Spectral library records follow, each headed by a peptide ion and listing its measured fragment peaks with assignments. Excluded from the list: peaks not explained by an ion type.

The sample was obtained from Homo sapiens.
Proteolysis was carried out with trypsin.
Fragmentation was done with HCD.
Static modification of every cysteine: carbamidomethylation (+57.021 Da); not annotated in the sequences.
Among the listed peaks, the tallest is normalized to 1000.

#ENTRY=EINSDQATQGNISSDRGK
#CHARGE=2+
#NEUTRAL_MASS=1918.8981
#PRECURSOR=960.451
Mass;Int.;Ion
129.102;26;y1-H2O
174.087;30;int(NS-CO)
184.072;29;int(NS-H2O)
202.082;121;int(NS)
204.134;47;y2
215.139;248;a2
225.123;85;b2-H2O
243.134;128;b2
244.093;43;int(DQ)
299.098;47;int(NSD-H2O)
317.109;104;int(NSD)
331.124;45;int(SDQ)
339.166;221;b3-H2O
357.177;84;b3
360.235;337;y3
426.199;60;b4-H2O
444.210;40;b4
445.164;62;int(NSDQ)
475.261;67;y4
541.225;119;b5-H2O
559.236;107;b5
562.294;180;y5
631.317;40;y6-H2O
632.301;33;y6-NH3
649.325;523;y6
669.283;68;b6-H2O
670.274;42;b6-NH3
672.335;60;y13-H2O++
672.830;136;y13-NH3++
681.341;184;y13++
687.290;69;b6
730.344;43;y14-NH3++
738.854;66;y14++
740.320;110;b7-H2O
758.330;108;b7
762.410;139;y7
773.369;28;y15-H2O++
773.859;40;y15-NH3++
782.370;144;y15++
830.384;34;y16-H2O++
830.881;108;y16-NH3++
839.392;418;y16++
841.366;72;b8-H2O
876.453;127;y8
895.935;71;y17++
896.432;90;y17++ M+1
915.469;45;y9-H2O
916.444;63;y9-NH3
933.473;573;y9
951.449;691;prec-H2O++
951.950;1000;prec-NH3++
969.431;27;b9-H2O
970.419;32;b9-NH3
987.435;34;b9
1043.518;35;y10-H2O
1044.506;111;y10-NH3
1061.532;344;y10
1144.560;37;y11-H2O
1145.559;68;y11-NH3
1162.580;535;y11
1215.617;37;y12-H2O
1216.589;77;y12-NH3
1233.617;454;y12
1253.576;40;b12-H2O
1271.589;43;b12
1344.647;76;y13-NH3
1361.676;217;y13
1459.676;27;y14-NH3
1476.704;109;y14
1546.708;28;y15-NH3
1563.734;102;y15
1677.778;49;y16
Confidence: 0.90